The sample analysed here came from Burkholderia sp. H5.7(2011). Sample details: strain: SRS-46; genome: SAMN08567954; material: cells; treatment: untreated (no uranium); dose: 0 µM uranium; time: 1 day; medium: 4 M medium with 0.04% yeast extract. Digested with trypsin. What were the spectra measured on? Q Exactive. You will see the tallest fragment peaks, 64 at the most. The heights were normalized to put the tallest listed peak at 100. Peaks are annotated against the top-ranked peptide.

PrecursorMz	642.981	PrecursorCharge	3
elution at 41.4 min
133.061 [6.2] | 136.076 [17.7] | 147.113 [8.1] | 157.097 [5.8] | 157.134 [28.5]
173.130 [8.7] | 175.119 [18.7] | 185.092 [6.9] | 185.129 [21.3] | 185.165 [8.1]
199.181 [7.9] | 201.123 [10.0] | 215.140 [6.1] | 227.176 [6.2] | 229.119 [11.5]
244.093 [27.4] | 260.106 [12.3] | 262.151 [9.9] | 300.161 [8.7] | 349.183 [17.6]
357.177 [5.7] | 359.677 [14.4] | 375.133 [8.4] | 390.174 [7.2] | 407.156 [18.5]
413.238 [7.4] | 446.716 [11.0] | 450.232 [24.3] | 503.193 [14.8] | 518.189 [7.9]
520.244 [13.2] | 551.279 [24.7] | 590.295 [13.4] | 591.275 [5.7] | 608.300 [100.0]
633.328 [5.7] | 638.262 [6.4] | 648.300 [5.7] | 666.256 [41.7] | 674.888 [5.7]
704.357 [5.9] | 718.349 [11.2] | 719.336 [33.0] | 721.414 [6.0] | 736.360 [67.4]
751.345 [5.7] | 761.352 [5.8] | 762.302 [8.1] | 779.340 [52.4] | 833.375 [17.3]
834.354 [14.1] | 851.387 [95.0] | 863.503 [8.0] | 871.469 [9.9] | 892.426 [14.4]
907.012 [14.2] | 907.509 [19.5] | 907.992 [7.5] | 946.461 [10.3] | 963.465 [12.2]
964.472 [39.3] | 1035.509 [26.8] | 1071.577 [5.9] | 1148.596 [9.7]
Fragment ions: y6 at 608.300, y8 at 851.387, y7 at 736.360, b6 at 779.340, b5 at 666.256, y9 at 964.472, y7-NH3 at 719.336, LA-CO internal at 157.134, QD internal at 244.093, y10 at 1035.509, y5 at 551.279, y4 at 450.232, LA internal at 185.129, y1 at 175.119, DQY internal at 407.156, imm(Y) at 136.076, y3 at 349.183, y8-H2O at 833.375, b4 at 503.193, b7 at 892.426, y7-H2O²⁺ at 359.677, y8-NH3 at 834.354, y6-H2O at 590.295, DQYI internal at 520.244, b2 at 260.106, b8 at 963.465, LD internal at 229.119, y7-H2O at 718.349, y9-H2O at 946.461, LD-CO internal at 201.123, y2 at 262.151, y11 at 1148.596, b3 at 375.133, IL-CO internal at 199.181, LALD internal at 413.238, a5 at 638.262, IL internal at 227.176, y13-NH3²⁺ at 704.357, y6-NH3 at 591.275, LDQ internal at 357.177, a6 at 751.345
Candidates, best first:
- MQDQYILALDQGTTSSR, probability 99%
Modifications: none; Matched intensity: 83%; Backbone bonds with an ion: 15 of 16; Protein: Glycerol kinase (glpK, A0A0J5XDW6); Residues: 1-17; Observed mass: 1925.921 Da